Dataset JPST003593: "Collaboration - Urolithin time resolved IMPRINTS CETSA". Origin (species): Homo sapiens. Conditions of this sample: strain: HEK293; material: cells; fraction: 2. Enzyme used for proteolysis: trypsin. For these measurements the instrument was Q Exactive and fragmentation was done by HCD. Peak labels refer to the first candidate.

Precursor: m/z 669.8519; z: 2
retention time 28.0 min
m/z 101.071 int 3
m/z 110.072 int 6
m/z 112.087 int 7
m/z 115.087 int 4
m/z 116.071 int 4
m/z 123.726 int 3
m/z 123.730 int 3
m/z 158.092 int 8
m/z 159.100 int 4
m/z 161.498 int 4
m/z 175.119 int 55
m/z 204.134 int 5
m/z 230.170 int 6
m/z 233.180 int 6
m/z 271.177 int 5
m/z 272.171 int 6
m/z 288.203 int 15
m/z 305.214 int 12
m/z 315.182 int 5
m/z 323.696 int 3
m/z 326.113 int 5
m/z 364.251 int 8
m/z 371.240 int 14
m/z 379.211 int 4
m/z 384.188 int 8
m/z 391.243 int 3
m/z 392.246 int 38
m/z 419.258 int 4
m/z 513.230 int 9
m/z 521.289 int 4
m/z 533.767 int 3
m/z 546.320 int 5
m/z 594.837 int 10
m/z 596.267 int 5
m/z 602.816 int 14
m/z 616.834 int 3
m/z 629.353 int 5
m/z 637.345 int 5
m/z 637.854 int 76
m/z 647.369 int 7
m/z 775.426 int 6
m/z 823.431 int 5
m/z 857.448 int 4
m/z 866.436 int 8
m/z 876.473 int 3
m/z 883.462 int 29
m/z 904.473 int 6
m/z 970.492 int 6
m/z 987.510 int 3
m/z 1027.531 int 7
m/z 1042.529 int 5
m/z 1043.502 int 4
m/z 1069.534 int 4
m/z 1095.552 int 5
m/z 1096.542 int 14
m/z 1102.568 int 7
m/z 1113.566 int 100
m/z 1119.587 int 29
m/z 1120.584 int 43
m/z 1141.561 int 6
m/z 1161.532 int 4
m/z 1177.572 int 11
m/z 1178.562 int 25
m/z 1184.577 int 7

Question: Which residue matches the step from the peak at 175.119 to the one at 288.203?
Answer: Spacing 113.084 -> leucine or isoleucine (L/I), residue mass 113.084.

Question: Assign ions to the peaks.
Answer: parent-CH4SO++ (637.854), y1 (175.119), b1 (392.246), y8-CH4SO (883.462), y2 (288.203), y3-CH4SO (371.240), whole tag (305.214), int PGTQE (513.230), a1 (364.251), int PGTQ (384.188), y1-NH3 (158.092), imm(R-NH3) (112.087), b4 (647.369), b5 (775.426), b6 (904.473), b4-H2O (629.353), y2-NH3 (271.177), b3 (546.320), a6 (876.473), b7-CH4SO (987.510), imm(Q) (101.071)

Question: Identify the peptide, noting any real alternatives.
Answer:
1) [TMTpro]-SPGTQEM[Oxidation]LR (prob. 99%)

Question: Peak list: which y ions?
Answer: y1 and y2.

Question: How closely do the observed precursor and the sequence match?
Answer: By calculation the m/z is 669.8540, which means an error of -3.1 ppm.

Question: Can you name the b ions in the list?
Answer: b1, b3, b4, b5 and b6.

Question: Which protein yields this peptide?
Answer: DNA-directed RNA polymerase I subunit RPA1 (POLR1A, O95602), residues 1114 to 1122.